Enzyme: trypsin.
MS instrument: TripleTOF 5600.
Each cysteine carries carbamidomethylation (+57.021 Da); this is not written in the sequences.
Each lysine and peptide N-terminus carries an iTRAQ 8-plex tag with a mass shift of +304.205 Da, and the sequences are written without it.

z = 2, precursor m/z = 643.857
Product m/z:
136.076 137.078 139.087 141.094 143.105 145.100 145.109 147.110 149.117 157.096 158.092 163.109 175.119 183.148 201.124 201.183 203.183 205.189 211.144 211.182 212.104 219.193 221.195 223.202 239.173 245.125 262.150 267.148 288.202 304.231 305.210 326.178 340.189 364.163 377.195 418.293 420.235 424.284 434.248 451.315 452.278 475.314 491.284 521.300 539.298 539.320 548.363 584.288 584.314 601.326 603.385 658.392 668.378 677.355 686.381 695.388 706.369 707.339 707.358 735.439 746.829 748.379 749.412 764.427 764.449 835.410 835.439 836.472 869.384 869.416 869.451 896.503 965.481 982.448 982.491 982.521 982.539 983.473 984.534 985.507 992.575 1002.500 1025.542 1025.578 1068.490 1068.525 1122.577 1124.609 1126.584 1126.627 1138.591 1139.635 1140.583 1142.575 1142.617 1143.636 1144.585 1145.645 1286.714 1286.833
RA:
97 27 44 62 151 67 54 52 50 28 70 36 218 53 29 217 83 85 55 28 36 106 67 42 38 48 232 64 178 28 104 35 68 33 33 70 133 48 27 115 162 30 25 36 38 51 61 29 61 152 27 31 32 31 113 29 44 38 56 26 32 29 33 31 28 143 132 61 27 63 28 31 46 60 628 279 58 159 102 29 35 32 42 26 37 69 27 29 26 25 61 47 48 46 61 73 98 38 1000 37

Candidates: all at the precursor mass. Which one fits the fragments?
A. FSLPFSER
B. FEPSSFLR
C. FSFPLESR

C

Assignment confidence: high, 99%
Identified fragments: y1-NH3 158.092, y1 175.119, y2-NH3 245.125, y2 262.150, intact tag 305.210, a1 424.284, b1 452.278, b2-H2O 521.300, b2 539.320, y5-NH3 584.314, y5 601.326, a3 658.392, b3-H2O 668.378, b3 686.381, y7 835.439, b5 896.503, b6 1025.578